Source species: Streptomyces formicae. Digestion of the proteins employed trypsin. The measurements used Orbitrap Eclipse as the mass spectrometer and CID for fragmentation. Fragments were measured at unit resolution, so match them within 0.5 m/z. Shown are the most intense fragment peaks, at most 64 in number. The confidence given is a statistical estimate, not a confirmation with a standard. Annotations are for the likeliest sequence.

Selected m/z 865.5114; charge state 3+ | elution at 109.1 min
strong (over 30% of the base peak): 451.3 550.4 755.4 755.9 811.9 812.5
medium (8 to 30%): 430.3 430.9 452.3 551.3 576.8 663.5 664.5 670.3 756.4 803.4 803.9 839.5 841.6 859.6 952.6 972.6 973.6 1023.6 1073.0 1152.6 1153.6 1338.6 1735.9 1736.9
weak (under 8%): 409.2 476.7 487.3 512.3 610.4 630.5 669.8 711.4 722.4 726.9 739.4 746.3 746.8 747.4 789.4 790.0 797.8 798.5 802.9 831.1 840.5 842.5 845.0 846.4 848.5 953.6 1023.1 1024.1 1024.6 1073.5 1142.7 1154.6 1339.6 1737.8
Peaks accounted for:
y1	451.3
y2	550.4
y3	663.5
y5^2	430.3
y6	972.6
y8	1142.7
y10^2	722.4
b3	610.4
b4	711.4
b6	839.5
b7	952.6
b8	1023.6
b9	1152.6
b9^2	576.8
b10	1338.6
b10^2	670.3
b11^2	726.9
b12^2	755.9
b13^2	811.9
b14	1735.9
b17^2	1023.1
b18^2	1073.0
y5-H2O	841.6
b12-H2O^2	746.3
b13-H2O^2	802.9
y1 iso1	452.3
y2 iso1	551.3
y3 iso1	664.5
b6 iso1	840.5
b7 iso1	953.6
y6 iso1	973.6
b9 iso1	1153.6
b10 iso1	1339.6
Proposed peptide: [TMTpro]-GTFTGALAEWNGLIPVLVK[TMTpro] (0.99)
Precursor error: -0.2 ppm
Matched intensity: 60%
Bonds covered: 14 of 18
Neutral mass: 2593.512 Da